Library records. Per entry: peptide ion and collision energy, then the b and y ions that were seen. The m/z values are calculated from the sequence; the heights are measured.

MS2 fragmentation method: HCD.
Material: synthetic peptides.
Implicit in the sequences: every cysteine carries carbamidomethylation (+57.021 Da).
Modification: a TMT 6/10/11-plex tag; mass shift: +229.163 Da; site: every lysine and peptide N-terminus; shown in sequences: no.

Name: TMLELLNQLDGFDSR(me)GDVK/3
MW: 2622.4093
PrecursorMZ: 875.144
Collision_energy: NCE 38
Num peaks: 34
331.218 22 b1
376.276 17 y1
452.774 100 y6²⁺
462.258 24 b2
475.344 39 y2
510.288 3 y7²⁺
575.342 19 b3
590.371 4 y3
612.333 92 y9²⁺
647.393 21 y4
669.846 6 y10²⁺
704.385 50 b4
726.388 3 y11²⁺
790.418 3 y12²⁺
817.469 35 b5
847.439 8 y13²⁺
903.981 8 y14²⁺
930.553 24 b6
960.523 5 y15²⁺
1019.568 2 y7
1025.044 7 y16²⁺
1044.596 11 b7
1075.043 11 b17²⁺
1081.586 6 y17²⁺
1147.107 4 y18²⁺
1172.655 6 b8
1223.658 8 y9
1285.739 2 b9
1338.685 3 y10
1400.766 14 b10
1451.769 2 y11
1457.787 3 b11
1693.871 3 y13
1719.882 5 b13

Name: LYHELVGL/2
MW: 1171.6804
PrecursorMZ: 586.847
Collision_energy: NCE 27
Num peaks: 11
189.123 3 y2
288.192 6 y3
386.713 62 b4²⁺
401.276 2 y4
443.255 100 b5²⁺
492.789 59 b6²⁺
506.318 1 b2
521.300 25 b7²⁺
643.377 4 b3
772.419 6 b4
885.503 6 b5

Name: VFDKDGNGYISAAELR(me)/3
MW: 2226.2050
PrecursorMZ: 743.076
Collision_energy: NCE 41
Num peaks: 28
189.135 100 y1
302.219 94 y2
329.239 43 b1
431.261 5 y3
474.800 5 b4²⁺
476.307 13 b2
502.298 6 y4
532.313 34 b5²⁺
560.824 8 b6²⁺
573.336 6 y5
591.334 42 b3
617.845 12 b7²⁺
646.356 38 b8²⁺
660.367 20 y6
727.888 43 b9²⁺
773.452 11 y7
784.430 14 b10²⁺
818.946 26 y13²⁺
827.946 16 b11²⁺
863.464 8 b12²⁺
876.460 3 y14²⁺
898.983 6 b13²⁺
936.515 6 y8
949.994 5 y15²⁺
963.504 5 b14²⁺
993.536 9 y9
1164.601 29 y11
1279.628 8 y12

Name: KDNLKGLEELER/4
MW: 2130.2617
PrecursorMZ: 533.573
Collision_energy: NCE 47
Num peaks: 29
175.119 100 y1
294.218 6 b1²⁺
304.162 7 y2
351.731 64 b2²⁺
408.753 25 b3²⁺
417.246 21 y3
429.618 5 b5³⁺
448.625 17 b6³⁺
465.295 6 b4²⁺
486.320 9 b7³⁺
529.334 15 b8³⁺
546.288 15 y4
572.348 7 b9³⁺
587.428 2 b1
601.851 3 y8²⁺
653.057 1 b11³⁺
658.393 5 y9²⁺
672.434 3 b6²⁺
675.331 7 y5
702.455 6 b2
715.414 7 y10²⁺
728.976 1 b7²⁺
772.928 1 y11²⁺
788.415 3 y6
793.498 1 b8²⁺
816.498 5 b3
845.436 16 y7
929.582 2 b4
1202.694 1 y8